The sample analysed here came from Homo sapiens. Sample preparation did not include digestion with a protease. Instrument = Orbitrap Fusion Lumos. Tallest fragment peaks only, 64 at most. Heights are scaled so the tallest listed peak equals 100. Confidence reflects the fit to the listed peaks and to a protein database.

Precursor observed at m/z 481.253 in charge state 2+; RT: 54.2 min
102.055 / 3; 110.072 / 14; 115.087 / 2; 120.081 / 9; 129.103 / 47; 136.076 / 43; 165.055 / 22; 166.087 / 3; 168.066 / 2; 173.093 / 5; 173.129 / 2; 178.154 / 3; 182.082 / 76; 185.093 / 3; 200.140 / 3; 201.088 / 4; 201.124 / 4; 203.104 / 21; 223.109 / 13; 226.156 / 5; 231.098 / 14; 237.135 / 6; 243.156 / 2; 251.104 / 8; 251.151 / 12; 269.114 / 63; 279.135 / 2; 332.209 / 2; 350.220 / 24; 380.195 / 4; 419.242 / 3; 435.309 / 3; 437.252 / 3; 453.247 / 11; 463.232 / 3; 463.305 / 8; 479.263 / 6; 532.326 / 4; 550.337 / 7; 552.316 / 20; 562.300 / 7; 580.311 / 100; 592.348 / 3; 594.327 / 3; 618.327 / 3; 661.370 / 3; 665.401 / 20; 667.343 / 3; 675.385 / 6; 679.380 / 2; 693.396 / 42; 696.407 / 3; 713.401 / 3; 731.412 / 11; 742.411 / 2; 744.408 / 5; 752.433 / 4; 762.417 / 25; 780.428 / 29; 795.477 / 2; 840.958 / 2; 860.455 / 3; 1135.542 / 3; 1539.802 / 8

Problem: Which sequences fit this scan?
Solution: TELHVISY
Certainty: very strong

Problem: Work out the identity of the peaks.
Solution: imm. E 102.06 | imm. H 110.07 | imm. Y 136.08 | internal-IS-28 173.13 | y1 182.08 | internal-IS 201.12 | a2 203.10 | b2 231.10 | internal-HV 237.14 | y2-18 251.10 | internal-LH 251.15 | y2 269.11 | internal-LHV 350.22 | internal-ELH 380.20 | internal-HVIS 437.25 | b4-18 463.23 | internal-LHVI 463.31 | internal-ELHV 479.26 | a5 552.32 | b5-18 562.30 | b5 580.31 | y5 618.33 | a6 665.40 | b6-18 675.39 | b6 693.40 | y6-18 713.40 | y6 731.41 | a7 752.43 | b7-18 762.42 | b7 780.43 | y7 860.46

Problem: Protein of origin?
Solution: E3 ubiquitin-protein ligase RNF213 (RNF213, Q63HN8), residues 4916 to 4923.

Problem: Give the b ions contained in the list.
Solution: b2, b5, b6 and b7.